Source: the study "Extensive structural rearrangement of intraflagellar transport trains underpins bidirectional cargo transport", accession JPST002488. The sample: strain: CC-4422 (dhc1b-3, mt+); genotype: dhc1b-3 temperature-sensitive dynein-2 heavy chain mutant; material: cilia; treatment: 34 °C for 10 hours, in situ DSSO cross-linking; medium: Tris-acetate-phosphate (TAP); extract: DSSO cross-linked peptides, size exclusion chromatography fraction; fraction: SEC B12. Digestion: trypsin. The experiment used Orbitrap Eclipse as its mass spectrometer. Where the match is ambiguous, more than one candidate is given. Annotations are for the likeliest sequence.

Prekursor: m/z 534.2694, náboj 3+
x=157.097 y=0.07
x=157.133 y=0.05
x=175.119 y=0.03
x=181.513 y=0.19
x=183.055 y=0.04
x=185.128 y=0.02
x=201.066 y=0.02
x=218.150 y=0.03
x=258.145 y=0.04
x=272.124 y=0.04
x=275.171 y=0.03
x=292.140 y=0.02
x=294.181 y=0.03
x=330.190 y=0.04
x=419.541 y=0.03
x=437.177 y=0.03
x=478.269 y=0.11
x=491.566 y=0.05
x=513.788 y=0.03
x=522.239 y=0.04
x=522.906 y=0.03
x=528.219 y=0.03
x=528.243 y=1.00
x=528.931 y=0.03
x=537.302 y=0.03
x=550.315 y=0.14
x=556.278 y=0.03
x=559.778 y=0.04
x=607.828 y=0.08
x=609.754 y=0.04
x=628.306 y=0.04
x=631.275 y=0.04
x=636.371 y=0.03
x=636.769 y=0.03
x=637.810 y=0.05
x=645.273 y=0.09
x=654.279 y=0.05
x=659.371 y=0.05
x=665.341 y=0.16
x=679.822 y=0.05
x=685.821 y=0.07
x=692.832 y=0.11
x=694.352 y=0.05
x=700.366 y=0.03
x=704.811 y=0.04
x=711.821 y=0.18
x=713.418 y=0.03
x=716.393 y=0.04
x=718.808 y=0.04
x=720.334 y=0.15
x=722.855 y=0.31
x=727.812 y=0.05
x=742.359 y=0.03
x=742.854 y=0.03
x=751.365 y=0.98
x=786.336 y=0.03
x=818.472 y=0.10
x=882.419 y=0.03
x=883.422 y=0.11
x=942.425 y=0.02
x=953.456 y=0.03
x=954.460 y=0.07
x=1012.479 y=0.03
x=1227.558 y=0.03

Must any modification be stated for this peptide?
Modifications to report: none.

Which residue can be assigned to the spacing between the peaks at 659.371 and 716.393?
Spacing 57.022 -> glycine (G), residue mass 57.021.

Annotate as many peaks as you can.
275.171	y2
659.371	y6
330.190	y6²⁺
716.393	y7
550.315	y10²⁺
607.828	y11²⁺
665.341	y12²⁺
722.855	y13²⁺
751.365	y14²⁺
157.097	b2
272.124	b3
942.425	b9
258.145	y2-NH3
742.359	y14-H2O²⁺
742.854	y14-NH3²⁺

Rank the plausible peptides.
VGDDDNRLGPSSLQK
Confidence: almost certain

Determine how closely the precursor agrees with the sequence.
The error is +0.7 ppm, given a calculated m/z of 534.2690.

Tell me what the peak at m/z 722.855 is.
m/z 722.855, ion y13²⁺, the last 13 residues (DDDNRLGPSSLQK), charge 2+.